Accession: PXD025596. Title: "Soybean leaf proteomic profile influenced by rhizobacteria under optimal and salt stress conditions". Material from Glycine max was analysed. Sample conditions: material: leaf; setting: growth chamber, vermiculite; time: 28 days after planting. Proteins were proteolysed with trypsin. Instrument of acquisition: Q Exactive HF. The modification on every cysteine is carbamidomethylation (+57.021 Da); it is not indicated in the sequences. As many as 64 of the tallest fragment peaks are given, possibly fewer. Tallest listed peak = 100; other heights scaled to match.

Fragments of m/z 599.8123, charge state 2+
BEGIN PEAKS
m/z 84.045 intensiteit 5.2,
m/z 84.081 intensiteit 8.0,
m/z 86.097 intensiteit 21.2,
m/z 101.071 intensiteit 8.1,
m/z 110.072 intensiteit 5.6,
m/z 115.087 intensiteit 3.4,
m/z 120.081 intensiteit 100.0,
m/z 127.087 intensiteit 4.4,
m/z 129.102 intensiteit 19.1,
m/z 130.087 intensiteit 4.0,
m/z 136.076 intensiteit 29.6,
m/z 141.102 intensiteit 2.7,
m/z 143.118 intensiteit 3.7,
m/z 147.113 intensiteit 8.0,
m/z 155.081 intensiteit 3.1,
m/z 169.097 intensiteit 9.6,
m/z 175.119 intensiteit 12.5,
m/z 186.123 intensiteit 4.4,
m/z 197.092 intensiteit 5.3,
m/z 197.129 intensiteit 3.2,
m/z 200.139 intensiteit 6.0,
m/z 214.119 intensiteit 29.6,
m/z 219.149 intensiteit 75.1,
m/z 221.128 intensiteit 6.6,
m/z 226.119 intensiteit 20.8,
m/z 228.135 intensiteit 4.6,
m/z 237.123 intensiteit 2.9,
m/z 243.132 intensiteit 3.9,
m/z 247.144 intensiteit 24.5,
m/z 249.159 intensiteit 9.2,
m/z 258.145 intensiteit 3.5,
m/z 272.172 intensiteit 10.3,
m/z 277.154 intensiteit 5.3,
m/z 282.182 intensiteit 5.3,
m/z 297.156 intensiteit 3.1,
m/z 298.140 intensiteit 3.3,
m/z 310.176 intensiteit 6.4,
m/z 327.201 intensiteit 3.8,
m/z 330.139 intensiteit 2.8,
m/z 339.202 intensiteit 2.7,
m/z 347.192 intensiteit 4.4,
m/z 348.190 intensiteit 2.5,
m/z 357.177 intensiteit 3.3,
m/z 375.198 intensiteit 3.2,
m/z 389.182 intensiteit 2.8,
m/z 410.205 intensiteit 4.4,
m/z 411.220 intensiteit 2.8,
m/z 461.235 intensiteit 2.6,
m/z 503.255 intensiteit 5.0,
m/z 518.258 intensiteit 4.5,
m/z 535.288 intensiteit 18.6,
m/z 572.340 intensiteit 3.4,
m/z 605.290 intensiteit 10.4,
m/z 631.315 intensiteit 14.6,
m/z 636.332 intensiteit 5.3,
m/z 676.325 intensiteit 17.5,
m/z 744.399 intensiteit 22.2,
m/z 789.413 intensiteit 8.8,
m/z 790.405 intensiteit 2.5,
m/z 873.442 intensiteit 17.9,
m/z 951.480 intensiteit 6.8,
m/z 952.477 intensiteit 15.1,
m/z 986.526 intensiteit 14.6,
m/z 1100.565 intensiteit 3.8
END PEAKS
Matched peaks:
147.113	y1
347.192	y3
461.235	y4
518.258	y5
605.290	y6
676.325	y7
789.413	y8
952.477	y9
247.144	b2
410.205	b3
129.102	y1-H2O
130.087	y1-NH3
258.145	y2-H2O
219.149	a2
249.159	YL-CO internal
277.154	YL internal
330.139	ASGN internal
348.190	YLA internal
84.045	immonium E-H2O
84.081	immonium K-NH3
86.097	immonium L/I
120.081	immonium F
136.076	immonium Y
Likeliest peptide: FVYLASGNAEK (prob. 0.90)
Elemental formula: C55H83N13O17; Share of listed intensity explained: 56%; Backbone bonds with an ion: 8 of 10; Measured neutral mass: 1197.610 Da
Likely co-fragmented peptide: VNLEIQQAER, charge 2, m/z 600.32; its peaks: y1 175.119, b2 214.119, b3 327.201, y3 375.198, y4 503.255, y5 631.315, y6 744.399, y7 873.442, y8 986.526, y9 1100.565